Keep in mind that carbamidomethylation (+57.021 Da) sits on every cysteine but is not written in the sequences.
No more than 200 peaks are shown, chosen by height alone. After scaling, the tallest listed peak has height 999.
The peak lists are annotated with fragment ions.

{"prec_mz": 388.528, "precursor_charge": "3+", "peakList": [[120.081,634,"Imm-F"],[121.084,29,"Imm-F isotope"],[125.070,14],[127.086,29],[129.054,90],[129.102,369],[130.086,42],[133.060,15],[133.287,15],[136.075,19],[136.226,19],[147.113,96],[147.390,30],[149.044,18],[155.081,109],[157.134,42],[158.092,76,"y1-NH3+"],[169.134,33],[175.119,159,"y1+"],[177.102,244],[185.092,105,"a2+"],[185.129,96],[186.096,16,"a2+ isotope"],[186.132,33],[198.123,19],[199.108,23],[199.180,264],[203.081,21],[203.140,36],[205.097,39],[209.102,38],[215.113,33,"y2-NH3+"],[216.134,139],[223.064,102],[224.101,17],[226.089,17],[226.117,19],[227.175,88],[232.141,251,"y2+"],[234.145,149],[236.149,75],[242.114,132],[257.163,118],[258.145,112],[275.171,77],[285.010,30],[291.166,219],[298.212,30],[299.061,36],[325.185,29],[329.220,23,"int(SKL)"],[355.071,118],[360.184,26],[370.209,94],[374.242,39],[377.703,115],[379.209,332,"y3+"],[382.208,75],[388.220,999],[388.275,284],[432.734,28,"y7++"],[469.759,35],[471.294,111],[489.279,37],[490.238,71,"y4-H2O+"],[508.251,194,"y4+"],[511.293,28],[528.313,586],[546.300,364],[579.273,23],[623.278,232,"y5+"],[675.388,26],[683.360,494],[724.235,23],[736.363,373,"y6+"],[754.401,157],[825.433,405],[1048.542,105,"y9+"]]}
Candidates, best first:
  DPSKLDEFGR: 99%
Mods: none | Monoisotopic mass: 1162.5619 Da | Cleavages seen: 8 of 9 | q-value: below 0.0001 | Measured neutral mass: 1162.562 Da

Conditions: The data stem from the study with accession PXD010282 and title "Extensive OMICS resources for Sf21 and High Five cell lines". Species listed for the study: Spodoptera frugiperda and Trichoplusia ni. Conditions of this sample: strain: High Five; material: cells; extract: tryptic peptides, high pH reversed-phase prefractionated; method: MaxQuant Andromeda peak list, HCD FTMS. Digestion protease: trypsin. Fragment peaks have been charge-reduced to 1+ wherever their charge could be determined.